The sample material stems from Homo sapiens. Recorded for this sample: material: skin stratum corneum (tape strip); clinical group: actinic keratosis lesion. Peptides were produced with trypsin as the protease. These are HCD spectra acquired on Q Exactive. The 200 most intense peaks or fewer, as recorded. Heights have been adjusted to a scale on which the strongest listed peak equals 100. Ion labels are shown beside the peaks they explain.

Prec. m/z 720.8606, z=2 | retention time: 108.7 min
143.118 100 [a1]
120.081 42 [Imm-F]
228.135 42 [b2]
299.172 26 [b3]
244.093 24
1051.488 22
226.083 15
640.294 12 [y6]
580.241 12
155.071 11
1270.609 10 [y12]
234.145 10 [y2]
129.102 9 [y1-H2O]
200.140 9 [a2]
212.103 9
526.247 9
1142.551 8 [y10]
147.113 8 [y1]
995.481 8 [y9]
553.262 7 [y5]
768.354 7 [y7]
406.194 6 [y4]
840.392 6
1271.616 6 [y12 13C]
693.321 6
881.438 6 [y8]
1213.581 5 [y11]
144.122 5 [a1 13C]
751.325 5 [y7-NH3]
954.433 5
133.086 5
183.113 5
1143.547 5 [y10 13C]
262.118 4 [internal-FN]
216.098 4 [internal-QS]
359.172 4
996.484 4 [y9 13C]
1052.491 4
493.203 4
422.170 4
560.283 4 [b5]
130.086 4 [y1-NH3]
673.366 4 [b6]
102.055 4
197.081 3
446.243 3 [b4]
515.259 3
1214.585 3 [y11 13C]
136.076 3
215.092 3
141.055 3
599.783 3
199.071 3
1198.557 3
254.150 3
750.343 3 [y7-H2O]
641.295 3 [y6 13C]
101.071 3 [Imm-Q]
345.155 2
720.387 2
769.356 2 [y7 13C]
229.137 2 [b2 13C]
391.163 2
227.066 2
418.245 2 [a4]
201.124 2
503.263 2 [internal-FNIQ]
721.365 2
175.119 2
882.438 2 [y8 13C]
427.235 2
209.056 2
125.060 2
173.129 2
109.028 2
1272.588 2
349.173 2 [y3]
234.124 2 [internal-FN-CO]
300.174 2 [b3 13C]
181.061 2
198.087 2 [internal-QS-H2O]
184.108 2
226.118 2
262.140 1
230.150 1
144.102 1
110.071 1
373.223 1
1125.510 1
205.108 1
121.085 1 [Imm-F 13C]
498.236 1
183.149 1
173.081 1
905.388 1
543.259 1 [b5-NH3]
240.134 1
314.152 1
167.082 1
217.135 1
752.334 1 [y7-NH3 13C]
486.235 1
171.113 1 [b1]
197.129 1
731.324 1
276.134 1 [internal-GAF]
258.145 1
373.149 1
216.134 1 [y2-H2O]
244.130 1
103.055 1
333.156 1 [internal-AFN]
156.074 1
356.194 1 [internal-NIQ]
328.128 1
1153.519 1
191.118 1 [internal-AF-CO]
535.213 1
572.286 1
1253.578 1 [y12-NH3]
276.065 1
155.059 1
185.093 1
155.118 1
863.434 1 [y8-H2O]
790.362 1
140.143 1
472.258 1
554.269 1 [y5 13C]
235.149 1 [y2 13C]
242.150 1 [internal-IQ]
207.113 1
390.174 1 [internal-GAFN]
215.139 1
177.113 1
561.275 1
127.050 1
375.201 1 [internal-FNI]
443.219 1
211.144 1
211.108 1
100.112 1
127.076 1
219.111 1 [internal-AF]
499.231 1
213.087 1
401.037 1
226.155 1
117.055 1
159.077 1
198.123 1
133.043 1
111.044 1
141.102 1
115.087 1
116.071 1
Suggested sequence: [+57.0215]-IGAFNIQSFGDSK
Certainty: high
Competing matches: none found
PTMs: carbamidomethylation on the N-terminus | Elemental formula: C64H97N17O21 | Calculated mass: 1439.7045 Da | Precursor mass error: +1.5 ppm | From protein: Deoxyribonuclease-1-like 2 (DNASE1L2, Q92874) | Residues: 24-36 | Taxon: Homo sapiens | Observed mass: 1439.707 Da | Order not fixed by the main ion series: none